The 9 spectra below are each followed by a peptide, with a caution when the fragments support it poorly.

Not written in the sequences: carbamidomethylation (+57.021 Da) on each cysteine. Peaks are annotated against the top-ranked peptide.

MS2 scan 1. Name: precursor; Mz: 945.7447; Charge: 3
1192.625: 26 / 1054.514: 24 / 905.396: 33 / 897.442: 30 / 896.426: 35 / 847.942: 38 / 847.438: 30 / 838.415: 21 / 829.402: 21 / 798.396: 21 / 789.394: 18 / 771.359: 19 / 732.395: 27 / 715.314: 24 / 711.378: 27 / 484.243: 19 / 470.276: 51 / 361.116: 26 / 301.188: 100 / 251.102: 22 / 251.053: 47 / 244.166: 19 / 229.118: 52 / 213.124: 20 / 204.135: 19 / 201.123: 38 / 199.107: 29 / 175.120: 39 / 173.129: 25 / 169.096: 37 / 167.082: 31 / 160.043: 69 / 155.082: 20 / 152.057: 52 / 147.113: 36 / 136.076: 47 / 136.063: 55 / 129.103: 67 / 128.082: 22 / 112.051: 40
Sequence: none found
Measured neutral mass: 2834.212 Da

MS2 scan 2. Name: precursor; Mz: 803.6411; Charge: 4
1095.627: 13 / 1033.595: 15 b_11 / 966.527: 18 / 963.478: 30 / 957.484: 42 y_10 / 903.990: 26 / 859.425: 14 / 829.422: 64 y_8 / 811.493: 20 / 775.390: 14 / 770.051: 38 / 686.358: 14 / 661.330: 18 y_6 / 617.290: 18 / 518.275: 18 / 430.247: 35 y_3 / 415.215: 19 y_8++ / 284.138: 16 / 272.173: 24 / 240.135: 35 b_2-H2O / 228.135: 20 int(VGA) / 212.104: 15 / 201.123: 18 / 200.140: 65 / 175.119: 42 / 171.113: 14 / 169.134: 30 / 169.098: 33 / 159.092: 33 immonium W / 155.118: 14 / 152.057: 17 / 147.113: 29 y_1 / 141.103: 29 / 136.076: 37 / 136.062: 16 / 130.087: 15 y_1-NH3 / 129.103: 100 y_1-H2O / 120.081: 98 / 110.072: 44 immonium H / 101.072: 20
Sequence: EKAAAAAHIGLPATSTWGTGS[Phospho]PVGAPASGSPWK
Chance of being right: 30%
Close rivals: EKAAAAAHIGLPATS[Phospho]TWGTGSPVGAPASGSPWK 10%; EKAAAAAHIGLPAT[Phospho]STWGTGSPVGAPASGSPWK 5%; EKAAAAAHIGLPATST[Phospho]WGTGSPVGAPASGSPWK 5%; none of these 50%
Measured neutral mass: 3210.535 Da

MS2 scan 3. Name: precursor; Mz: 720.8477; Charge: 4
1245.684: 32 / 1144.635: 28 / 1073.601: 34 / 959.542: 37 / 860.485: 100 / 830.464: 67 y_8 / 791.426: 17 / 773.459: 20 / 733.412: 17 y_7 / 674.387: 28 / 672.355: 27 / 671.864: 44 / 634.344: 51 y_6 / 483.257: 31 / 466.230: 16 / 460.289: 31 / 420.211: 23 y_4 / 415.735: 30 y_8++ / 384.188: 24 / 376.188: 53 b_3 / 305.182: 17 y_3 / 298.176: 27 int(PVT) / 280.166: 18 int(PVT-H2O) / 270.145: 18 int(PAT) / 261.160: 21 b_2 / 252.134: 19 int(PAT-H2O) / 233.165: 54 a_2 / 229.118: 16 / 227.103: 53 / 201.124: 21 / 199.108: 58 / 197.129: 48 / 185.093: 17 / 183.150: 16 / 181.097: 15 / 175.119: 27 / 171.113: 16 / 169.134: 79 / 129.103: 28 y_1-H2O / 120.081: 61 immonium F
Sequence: IFDLADQRPATS[Phospho]PSGTSPEPVTIDASK
Chance of being right: 45%
Close rivals: IFDLADQRPATSPSGTS[Phospho]PEPVTIDASK 20%; IFDLADQRPAT[Phospho]SPSGTSPEPVTIDASK 10%; IFDLADQRPATSPS[Phospho]GTSPEPVTIDASK 5%; none of these 20%
Protein: Serine-threonine kinase receptor-associated protein (NCU00879, V5IQ04)
Measured neutral mass: 2879.362 Da

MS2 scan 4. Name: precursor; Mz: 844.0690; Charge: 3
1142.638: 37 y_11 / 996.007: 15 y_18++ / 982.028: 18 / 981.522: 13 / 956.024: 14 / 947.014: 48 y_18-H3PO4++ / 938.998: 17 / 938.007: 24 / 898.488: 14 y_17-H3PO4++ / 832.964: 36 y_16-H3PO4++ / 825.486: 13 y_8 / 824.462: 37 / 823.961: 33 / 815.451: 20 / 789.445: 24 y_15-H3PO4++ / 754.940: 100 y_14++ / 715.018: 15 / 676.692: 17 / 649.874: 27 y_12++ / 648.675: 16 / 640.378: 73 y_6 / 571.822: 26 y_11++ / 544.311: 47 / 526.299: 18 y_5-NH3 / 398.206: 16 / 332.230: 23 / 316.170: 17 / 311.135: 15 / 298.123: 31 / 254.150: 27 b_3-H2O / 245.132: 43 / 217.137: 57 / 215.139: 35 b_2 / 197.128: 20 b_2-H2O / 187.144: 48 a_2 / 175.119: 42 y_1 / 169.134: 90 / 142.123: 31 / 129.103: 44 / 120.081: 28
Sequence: LTGTS[Phospho]PMSS[Phospho]PIRPGYGKPSPLAR
Chance of being right: 85%
Close rivals: LTGT[Phospho]SPMSS[Phospho]PIRPGYGKPSPLAR 10%
Mods: phosphorylation on S5 and phosphorylation on S9
Backbone bonds with an ion: 8 of 22
Protein: Glucan synthesis regulatory protein (cot-2, P38678)
Measured neutral mass: 2529.185 Da

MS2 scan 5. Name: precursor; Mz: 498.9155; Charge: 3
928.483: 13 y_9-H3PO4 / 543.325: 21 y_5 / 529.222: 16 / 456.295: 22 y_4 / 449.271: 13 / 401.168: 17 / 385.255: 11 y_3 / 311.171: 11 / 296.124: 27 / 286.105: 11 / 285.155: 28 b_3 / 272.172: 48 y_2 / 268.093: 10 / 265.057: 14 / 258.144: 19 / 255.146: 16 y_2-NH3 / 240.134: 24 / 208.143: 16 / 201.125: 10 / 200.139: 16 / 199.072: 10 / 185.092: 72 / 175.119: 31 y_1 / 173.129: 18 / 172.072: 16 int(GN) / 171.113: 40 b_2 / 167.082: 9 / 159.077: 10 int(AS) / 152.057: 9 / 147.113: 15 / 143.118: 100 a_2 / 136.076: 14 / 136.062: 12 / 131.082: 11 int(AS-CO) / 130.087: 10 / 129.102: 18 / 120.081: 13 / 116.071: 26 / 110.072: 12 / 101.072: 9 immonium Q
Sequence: LGNIASQS[Phospho]TSAIPR
Chance of being right: 60%
Close rivals: LGNIAS[Phospho]QSTSAIPR 20%; LGNIASQST[Phospho]SAIPR 15%
Protein: Uncharacterized protein (NCU04718, Q7S642)
Measured neutral mass: 1493.725 Da

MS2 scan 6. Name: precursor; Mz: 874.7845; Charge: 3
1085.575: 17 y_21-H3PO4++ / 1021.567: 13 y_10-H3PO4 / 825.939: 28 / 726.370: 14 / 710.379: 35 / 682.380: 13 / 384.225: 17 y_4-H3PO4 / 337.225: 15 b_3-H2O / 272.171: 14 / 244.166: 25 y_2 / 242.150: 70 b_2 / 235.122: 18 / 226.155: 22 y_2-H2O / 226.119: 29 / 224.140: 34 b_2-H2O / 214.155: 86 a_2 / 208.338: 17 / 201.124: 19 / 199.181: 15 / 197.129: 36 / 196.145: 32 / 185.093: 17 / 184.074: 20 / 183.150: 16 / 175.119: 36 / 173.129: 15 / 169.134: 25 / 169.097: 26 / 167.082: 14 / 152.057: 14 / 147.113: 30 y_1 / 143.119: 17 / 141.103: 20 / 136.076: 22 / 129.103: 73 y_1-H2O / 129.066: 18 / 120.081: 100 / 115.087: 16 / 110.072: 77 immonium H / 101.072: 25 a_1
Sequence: QIIPPHIQHPASPSPNAELLAS[Phospho]PK
Chance of being right: 90%
Mods: phosphorylation on S22
Backbone bonds with an ion: 3 of 23
Protein: Involucrin repeat protein (NCU02793, V5IRA6)
Measured neutral mass: 2621.332 Da

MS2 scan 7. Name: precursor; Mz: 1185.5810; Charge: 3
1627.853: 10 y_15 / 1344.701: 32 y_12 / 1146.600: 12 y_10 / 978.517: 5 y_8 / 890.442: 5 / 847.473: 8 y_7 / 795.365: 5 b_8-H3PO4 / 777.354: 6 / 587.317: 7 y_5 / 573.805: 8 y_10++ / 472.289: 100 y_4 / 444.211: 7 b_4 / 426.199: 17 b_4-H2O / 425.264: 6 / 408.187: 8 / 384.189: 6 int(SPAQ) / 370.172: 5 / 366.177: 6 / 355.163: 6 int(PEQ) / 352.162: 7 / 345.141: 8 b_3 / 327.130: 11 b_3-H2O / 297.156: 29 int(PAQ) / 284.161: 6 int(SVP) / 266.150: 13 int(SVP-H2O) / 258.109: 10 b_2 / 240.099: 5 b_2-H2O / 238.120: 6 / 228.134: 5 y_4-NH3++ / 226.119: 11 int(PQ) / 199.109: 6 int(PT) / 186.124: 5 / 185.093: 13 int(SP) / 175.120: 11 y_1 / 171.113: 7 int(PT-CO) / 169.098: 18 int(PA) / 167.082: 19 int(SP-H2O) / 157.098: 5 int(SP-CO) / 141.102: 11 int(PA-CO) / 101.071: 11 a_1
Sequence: QESVPQGS[Phospho]PEQAILSPAQPSVPTPAMFIDPSLR
Chance of being right: 50%
Close rivals: QESVPQGSPEQAILS[Phospho]PAQPSVPTPAMFIDPSLR 35%
Protein: Zn(2)-C6 fungal-type domain-containing protein (NCU02012, Q7SFM0)
Measured neutral mass: 3553.721 Da

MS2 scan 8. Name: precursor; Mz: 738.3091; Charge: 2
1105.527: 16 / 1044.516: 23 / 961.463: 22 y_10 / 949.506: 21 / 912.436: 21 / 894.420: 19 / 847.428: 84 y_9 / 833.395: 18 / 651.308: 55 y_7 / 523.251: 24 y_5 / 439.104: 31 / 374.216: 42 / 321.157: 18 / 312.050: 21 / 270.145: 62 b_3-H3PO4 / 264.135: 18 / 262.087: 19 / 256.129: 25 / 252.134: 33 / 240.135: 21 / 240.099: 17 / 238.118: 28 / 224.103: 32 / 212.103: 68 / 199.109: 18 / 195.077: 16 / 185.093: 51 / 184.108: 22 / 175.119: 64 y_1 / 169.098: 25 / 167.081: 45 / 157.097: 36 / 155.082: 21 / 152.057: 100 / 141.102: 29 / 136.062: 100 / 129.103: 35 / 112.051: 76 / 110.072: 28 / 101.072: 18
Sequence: SS[Phospho]LM[Oxidation]NPVGASSSSR
Chance of being right: 50%
Close rivals: S[Phospho]SLM[Oxidation]NPVGASSSSR 40%
Protein: Nucleotide-sugar transporter (NCU03097, Q7SCZ0)
Measured neutral mass: 1474.604 Da

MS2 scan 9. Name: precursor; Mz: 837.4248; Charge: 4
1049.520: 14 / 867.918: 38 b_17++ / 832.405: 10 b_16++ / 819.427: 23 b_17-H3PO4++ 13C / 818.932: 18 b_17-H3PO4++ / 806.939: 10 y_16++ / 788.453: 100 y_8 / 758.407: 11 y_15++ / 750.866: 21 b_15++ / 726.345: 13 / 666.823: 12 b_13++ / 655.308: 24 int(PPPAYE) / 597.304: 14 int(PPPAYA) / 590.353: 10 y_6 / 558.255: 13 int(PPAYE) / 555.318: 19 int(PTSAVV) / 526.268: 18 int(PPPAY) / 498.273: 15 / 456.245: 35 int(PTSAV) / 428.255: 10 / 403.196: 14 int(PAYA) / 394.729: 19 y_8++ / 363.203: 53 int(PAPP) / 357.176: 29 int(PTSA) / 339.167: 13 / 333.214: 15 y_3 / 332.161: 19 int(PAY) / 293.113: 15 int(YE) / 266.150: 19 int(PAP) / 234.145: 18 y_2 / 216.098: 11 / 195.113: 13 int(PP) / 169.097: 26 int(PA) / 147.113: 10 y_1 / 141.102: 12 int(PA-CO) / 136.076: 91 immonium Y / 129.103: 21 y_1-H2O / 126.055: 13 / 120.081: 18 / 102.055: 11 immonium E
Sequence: SGKKS[Phospho]PAPPPAYAPAYAPPPAYEAVPTSAVVSK
Chance of being right: 60%
Close rivals: S[Phospho]GKKSPAPPPAYAPAYAPPPAYEAVPTSAVVSK 15%; SGKKSPAPPPAY[Phospho]APAYAPPPAYEAVPTSAVVSK 15%
Protein: dolichyl-phosphate-mannose--protein mannosyltransferase (NCU01912, V5IRE4)
Measured neutral mass: 3345.670 Da

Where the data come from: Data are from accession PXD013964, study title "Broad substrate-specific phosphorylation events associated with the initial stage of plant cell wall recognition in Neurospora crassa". This sample is of Neurospora crassa origin. For digestion, trypsin was used. Analysis was carried out on Q Exactive.